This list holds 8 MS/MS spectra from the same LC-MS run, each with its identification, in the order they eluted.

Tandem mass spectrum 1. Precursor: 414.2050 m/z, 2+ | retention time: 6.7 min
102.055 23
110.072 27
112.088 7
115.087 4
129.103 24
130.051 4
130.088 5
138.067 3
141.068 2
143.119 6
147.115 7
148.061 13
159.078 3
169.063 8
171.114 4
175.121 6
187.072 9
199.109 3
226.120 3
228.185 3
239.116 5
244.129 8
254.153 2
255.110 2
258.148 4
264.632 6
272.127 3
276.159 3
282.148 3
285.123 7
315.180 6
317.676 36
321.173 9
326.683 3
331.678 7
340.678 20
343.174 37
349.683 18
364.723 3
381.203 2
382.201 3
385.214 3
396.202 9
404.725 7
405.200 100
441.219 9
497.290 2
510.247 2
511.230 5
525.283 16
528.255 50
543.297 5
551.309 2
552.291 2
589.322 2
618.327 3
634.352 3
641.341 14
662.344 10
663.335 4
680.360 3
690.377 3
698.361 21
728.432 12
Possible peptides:
1. EGLSRHE	secure
Mods: none
Cleavages seen: 6 of 6
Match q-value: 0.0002
Neutral mass: 826.395 Da
What each peak is: a1 = 102.055, immonium H = 110.072, immonium R-NH3 = 112.088, y1-H2O = 130.051, int(GL-CO) = 143.119, y1 = 148.061, a2 = 159.078, b2-H2O = 169.063, int(GL) = 171.114, b2 = 187.072, int(GLS) = 258.148, y4 2+ = 264.632, b3-H2O = 282.148, y2 = 285.123, y5 2+ = 321.173, b6-H2O 2+ = 331.678, b6 2+ = 340.678, y6 2+ = 349.683, int(SRH) = 381.203, p-H2O 2+ = 405.200, y3 = 441.219, y4-H2O = 510.247, y4-NH3 = 511.230, b5-H2O = 525.283, y4 = 528.255, b5 = 543.297, y5 = 641.341, b6-H2O = 662.344, b6 = 680.360, y6 = 698.361

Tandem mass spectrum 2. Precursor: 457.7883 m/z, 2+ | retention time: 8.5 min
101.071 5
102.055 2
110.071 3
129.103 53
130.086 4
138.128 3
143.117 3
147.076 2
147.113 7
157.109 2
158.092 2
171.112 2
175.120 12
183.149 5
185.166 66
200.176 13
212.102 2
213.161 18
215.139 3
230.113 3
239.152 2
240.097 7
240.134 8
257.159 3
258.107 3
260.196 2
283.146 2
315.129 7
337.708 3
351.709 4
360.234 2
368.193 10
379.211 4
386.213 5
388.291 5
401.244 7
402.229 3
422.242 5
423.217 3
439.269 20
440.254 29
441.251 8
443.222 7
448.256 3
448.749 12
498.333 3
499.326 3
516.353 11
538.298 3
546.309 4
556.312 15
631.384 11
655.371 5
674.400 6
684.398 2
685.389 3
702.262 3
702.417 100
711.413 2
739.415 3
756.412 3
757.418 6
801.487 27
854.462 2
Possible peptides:
1. IVADQKIK	secure
Mods: none
Cleavages seen: 7 of 7
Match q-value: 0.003
Neutral mass: 913.562 Da
What each peak is: immonium Q = 101.071, y1-H2O = 129.103, y1-NH3 = 130.086, int(VA-CO) = 143.117, y1 = 147.113, int(VA) = 171.112, a2 = 185.166, b2 = 213.161, int(QK) = 257.159, y2 = 260.196, int(ADQ) = 315.129, y6 2+ = 351.709, y3 = 388.291, y7 2+ = 401.244, int(ADQK) = 443.222, y4-NH3 = 499.326, y4 = 516.353, y5 = 631.384, b6 = 655.371, y6-H2O = 684.398, y6-NH3 = 685.389, y6 = 702.417, y7 = 801.487

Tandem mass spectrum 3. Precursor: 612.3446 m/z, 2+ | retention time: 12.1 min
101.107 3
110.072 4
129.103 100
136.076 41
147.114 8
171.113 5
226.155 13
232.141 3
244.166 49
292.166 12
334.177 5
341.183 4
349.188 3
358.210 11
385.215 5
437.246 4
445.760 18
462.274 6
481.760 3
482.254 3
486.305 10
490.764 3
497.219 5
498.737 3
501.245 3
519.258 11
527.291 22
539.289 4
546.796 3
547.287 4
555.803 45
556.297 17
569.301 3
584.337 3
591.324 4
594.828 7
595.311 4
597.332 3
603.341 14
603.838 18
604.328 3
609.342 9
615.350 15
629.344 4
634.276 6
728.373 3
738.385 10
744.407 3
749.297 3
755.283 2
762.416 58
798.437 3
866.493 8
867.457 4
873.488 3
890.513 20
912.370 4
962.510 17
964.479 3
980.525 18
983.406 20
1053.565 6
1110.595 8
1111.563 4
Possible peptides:
1. LGYKFEKNPK	secure
Mods: none
Cleavages seen: 9 of 9
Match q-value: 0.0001
Neutral mass: 1222.675 Da
What each peak is: immonium K = 101.107, y1-H2O = 129.103, immonium Y = 136.076, y1 = 147.114, b2 = 171.113, y2-H2O = 226.155, y2 = 244.166, int(YK) = 292.166, b3 = 334.177, y3-NH3 = 341.183, int(GYK) = 349.188, y3 = 358.210, y7-NH3 2+ = 437.246, y7 2+ = 445.760, b4 = 462.274, b8-H2O 2+ = 481.760, b8-NH3 2+ = 482.254, y4 = 486.305, b8 2+ = 490.764, int(FEKN) = 519.258, y8 2+ = 527.291, b9 2+ = 539.289, y9-H2O 2+ = 546.796, y9-NH3 2+ = 547.287, y9 2+ = 555.803, b5-H2O = 591.324, y5-H2O = 597.332, p-H2O 2+ = 603.341, p-NH3 2+ = 603.838, b5 = 609.342, y5 = 615.350, b6 = 738.385, y6-H2O = 744.407, y6 = 762.416, y7-NH3 = 873.488, y7 = 890.513, b8-H2O = 962.510, b8 = 980.525, y8 = 1053.565, y9 = 1110.595

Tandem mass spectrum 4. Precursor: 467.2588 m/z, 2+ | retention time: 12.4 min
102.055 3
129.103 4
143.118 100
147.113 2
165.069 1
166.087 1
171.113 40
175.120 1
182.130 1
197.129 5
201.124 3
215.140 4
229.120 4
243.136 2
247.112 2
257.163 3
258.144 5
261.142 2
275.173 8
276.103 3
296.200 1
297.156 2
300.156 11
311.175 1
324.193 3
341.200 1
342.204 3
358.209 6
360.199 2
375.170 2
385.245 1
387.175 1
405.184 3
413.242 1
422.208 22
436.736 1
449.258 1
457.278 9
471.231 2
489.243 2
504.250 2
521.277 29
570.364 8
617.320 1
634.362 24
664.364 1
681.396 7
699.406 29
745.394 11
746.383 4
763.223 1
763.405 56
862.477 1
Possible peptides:
1. AVEIVM[Oxidation]QK	secure
Mods: oxidation on M6
Cleavages seen: 7 of 7
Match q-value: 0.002
Neutral mass: 932.503 Da
What each peak is: immonium E = 102.055, y1-H2O = 129.103, a2 = 143.118, y1 = 147.113, b2 = 171.113, int(VE-CO) = 201.124, int(EI-CO) = 215.140, int(VE) = 229.120, int(EI) = 243.136, int(VM[Oxidation]) = 247.112, y2-H2O = 257.163, y2-NH3 = 258.144, y4 2+ = 261.142, y2 = 275.173, int(M[Oxidation]Q) = 276.103, b3 = 300.156, int(VEI-H2O) = 324.193, int(VEI) = 342.204, y3-CH4SO = 358.209, int(IVM[Oxidation]) = 360.199, int(VM[Oxidation]Q) = 375.170, a4 = 385.245, y3-NH3 = 405.184, b4 = 413.242, y3 = 422.208, y4-CH4SO = 457.278, int(EIVM[Oxidation]) = 489.243, y4-NH3 = 504.250, y4 = 521.277, y5-CH4SO = 570.364, y5 = 634.362, y6-CH4SO = 699.406, y6-H2O = 745.394, y6-NH3 = 746.383, y6 = 763.405, y7 = 862.477

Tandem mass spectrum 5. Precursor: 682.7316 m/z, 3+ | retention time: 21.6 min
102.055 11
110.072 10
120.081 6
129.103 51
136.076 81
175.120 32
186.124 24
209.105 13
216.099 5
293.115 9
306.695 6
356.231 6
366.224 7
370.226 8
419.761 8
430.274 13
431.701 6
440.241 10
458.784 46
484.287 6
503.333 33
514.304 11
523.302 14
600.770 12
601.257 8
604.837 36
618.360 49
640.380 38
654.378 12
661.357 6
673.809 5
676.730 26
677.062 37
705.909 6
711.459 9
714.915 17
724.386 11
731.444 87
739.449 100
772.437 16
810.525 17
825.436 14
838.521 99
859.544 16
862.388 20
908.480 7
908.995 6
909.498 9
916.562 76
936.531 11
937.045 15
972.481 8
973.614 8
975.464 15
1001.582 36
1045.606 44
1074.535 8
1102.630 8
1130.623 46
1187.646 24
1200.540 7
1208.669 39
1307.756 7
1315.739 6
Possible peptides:
1. VIRDGVVVYEGKLDSLKR	secure
Mods: none
Cleavages seen: 11 of 17
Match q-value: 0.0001
Neutral mass: 2045.173 Da
What each peak is: immonium E = 102.055, immonium Y = 136.076, y1 = 175.120, int(GK) = 186.124, int(YE) = 293.115, y6 2+ = 366.224, b7 2+ = 370.226, b8 2+ = 419.761, y7 2+ = 430.274, y8 2+ = 458.784, b4 = 484.287, y4 = 503.333, y9-H2O 2+ = 514.304, y9 2+ = 523.302, y10 2+ = 604.837, y5 = 618.360, b6 = 640.380, y11 2+ = 654.378, p-H2O 3+ = 676.730, p-NH3 3+ = 677.062, b13-H2O 2+ = 705.909, a7 = 711.459, b13 2+ = 714.915, y6 = 731.444, b7 = 739.449, b14 2+ = 772.437, a8 = 810.525, b8 = 838.521, y7 = 859.544, y16-NH3 2+ = 908.995, y16-NH3 2+ M+1 = 909.498, y8 = 916.562, b17 2+ = 936.531, b9 = 1001.582, y9 = 1045.606, a10 = 1102.630, b10 = 1130.623, b11 = 1187.646, y10 = 1208.669, b12 = 1315.739

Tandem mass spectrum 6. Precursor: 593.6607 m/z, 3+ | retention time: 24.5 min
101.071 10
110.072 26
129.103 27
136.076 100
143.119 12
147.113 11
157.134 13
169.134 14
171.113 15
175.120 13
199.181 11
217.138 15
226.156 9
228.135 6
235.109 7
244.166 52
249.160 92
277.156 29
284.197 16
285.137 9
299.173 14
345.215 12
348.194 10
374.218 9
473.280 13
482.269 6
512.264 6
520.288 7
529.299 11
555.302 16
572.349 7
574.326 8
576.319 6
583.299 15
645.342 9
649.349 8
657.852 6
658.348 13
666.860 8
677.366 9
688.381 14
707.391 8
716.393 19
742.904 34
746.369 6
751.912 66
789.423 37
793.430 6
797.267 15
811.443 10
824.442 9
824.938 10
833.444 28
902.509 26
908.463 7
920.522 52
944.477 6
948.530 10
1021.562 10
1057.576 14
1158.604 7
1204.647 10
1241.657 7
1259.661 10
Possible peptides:
1. LYAVQFHPEVIHTPK	secure
Mods: none
Cleavages seen: 11 of 14
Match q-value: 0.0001
Neutral mass: 1777.960 Da
What each peak is: immonium Q = 101.071, immonium H = 110.072, y1-H2O = 129.103, immonium Y = 136.076, int(AV-CO) = 143.119, y1 = 147.113, int(AV) = 171.113, y2-H2O = 226.156, int(VQ) = 228.135, int(YA) = 235.109, y2 = 244.166, a2 = 249.160, b2 = 277.156, int(FH) = 285.137, int(AVQ) = 299.173, y3 = 345.215, b3 = 348.194, y4 = 482.269, int(VQFH) = 512.264, y9-H2O 2+ = 520.288, y9 2+ = 529.299, int(PEVIH) = 576.319, b11 2+ = 649.349, y11-H2O 2+ = 657.852, y11-NH3 2+ = 658.348, y11 2+ = 666.860, int(PEVIHT) = 677.366, y12-H2O 2+ = 707.391, y12 2+ = 716.393, y13-H2O 2+ = 742.904, y13 2+ = 751.912, y14-H2O 2+ = 824.442, y14-NH3 2+ = 824.938, y14 2+ = 833.444, y8-H2O = 902.509, y8 = 920.522, y9 = 1057.576, y10 = 1204.647

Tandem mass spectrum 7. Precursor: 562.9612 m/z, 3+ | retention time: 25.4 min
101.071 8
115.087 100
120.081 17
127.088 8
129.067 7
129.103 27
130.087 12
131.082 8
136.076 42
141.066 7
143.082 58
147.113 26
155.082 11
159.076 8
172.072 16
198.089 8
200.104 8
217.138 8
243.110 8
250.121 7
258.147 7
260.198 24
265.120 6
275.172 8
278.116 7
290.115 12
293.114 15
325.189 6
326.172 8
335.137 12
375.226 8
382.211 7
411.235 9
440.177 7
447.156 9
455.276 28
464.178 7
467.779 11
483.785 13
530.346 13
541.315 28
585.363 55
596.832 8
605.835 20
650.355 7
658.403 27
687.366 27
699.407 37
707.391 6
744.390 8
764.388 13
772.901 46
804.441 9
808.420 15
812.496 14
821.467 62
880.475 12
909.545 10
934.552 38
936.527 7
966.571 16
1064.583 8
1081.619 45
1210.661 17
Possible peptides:
1. AAGNYEFLYQRVQK	secure
Mods: none
Cleavages seen: 12 of 13
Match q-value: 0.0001
Neutral mass: 1685.862 Da
What each peak is: immonium Q = 101.071, a2 = 115.087, immonium F = 120.081, int(AG) = 129.067, y1-H2O = 129.103, y1-NH3 = 130.087, immonium Y = 136.076, b2 = 143.082, y1 = 147.113, int(GN) = 172.072, b3 = 200.104, int(AGN) = 243.110, int(NY-CO) = 250.121, y2-NH3 = 258.147, int(YE-CO) = 265.120, y2 = 275.172, int(NY) = 278.116, int(YE) = 293.114, int(GNY) = 335.137, y6 2+ = 411.235, int(GNYE) = 464.178, y7 2+ = 467.779, y4 = 530.346, y8 2+ = 541.315, y9-H2O 2+ = 596.832, y9 2+ = 605.835, y5 = 658.403, y10 2+ = 687.366, y11 2+ = 744.390, y12-NH3 2+ = 764.388, y12 2+ = 772.901, y6-NH3 = 804.441, y13 2+ = 808.420, y6 = 821.467, y7 = 934.552, y8 = 1081.619, y9 = 1210.661

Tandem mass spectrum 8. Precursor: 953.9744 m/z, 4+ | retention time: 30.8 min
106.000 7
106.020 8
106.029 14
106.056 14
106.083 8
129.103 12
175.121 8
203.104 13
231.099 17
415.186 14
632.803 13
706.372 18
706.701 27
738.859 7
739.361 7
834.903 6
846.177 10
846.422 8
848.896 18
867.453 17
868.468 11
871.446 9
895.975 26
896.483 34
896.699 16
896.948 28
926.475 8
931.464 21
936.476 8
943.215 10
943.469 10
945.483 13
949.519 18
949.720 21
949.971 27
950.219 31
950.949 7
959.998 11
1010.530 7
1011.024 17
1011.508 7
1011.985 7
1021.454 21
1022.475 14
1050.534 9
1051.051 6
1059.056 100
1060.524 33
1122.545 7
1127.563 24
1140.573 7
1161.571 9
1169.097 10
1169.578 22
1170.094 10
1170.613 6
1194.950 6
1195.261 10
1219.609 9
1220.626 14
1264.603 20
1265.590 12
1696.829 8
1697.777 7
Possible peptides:
1. TETTPYGRDPEKTGYPTQGPEMVAAITREGAYVAR	probable
Mods: none
Cleavages seen: 12 of 34
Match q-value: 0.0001
Neutral mass: 3811.868 Da
What each peak is: y1 = 175.121, a2 = 203.104, b2 = 231.099, b4-H2O = 415.186, y20 3+ = 706.372, y20 3+ M+1 = 706.701, b13 2+ = 738.859, b13 2+ M+1 = 739.361, b15 2+ = 848.896, y16 2+ = 867.453, y17 2+ = 895.975, y17 2+ M+1 = 896.483, y26 3+ = 931.464, p-NH3 4+ = 949.720, p-NH3 4+ M+1 = 949.971, p-NH3 4+ M+2 = 950.219, y18 2+ = 959.998, y19 2+ = 1010.530, b18 2+ = 1011.985, b9 = 1021.454, y20-NH3 2+ = 1050.534, y20 2+ = 1059.056, y31 3+ = 1127.563, y21 2+ = 1140.573, y22 2+ = 1169.097, y33 3+ = 1194.950, y23 2+ = 1219.609

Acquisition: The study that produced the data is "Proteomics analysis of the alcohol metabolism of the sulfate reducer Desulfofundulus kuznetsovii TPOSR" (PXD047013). Sample: Desulfofundulus sp. TPOSR. Recorded for this sample: strain: TPOSR (DSM 110707); genome: GCF_011393055.1; material: cells; treatment: lactate (20 mM) as electron donor; time: mid-exponential phase. Proteolysis was carried out with trypsin. Spectra were recorded on Orbitrap Exploris 480 using HCD fragmentation.